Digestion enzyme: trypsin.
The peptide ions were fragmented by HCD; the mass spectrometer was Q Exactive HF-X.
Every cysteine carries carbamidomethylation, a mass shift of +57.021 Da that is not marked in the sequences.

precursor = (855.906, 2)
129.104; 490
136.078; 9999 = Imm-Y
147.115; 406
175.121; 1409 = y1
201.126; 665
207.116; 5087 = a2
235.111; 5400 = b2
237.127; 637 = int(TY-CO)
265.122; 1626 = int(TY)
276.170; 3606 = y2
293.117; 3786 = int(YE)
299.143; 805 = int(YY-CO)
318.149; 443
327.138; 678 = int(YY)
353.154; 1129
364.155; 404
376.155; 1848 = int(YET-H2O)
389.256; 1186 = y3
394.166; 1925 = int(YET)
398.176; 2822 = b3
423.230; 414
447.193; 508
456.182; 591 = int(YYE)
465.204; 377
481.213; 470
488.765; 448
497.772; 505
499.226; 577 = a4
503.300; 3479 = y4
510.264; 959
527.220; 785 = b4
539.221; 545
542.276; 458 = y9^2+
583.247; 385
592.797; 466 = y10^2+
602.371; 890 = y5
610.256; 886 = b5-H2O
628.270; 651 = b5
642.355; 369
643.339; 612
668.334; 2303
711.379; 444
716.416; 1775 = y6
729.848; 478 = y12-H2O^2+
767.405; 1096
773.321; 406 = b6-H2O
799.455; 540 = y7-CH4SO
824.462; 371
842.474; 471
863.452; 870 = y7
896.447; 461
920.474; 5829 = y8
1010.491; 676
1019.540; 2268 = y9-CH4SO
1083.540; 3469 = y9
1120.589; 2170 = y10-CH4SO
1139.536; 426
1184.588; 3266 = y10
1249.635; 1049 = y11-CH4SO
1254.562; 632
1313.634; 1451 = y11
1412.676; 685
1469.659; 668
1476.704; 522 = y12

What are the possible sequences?
1. AYYETYGM[Oxidation]NVNITR (very strong)